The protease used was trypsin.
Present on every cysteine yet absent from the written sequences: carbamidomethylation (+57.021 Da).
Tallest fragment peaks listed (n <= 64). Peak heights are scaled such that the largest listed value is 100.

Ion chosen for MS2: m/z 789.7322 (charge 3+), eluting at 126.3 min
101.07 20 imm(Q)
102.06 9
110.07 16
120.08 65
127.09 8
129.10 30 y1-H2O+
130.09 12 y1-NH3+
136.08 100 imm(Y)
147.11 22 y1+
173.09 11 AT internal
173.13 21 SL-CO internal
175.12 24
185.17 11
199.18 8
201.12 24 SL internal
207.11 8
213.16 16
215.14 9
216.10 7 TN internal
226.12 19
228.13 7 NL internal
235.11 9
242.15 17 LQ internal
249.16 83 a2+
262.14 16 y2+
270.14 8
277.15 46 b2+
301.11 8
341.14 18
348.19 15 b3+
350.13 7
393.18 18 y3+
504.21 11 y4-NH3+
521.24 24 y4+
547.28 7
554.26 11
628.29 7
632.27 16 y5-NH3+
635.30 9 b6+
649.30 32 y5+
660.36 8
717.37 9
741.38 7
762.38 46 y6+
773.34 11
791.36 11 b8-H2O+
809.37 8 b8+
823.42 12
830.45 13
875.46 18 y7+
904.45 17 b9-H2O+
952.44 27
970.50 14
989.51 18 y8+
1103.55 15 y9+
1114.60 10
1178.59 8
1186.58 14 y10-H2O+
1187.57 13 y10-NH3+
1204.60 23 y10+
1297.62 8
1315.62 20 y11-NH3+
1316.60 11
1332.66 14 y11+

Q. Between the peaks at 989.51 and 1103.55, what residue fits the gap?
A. The gap is 114.04, which matches asparagine (N), residue mass 114.04.

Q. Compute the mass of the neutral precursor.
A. 2366.175 Da, the result of (m/z minus 1.00728) times 3.

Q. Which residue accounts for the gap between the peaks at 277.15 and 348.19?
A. The residue matching the gap of 71.04 is alanine (A), residue mass 71.04.

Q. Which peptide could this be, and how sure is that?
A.
1. YLATADSSLLQTNNLLQQMDK: near certain

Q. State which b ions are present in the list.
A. b2, b3, b6 and b8.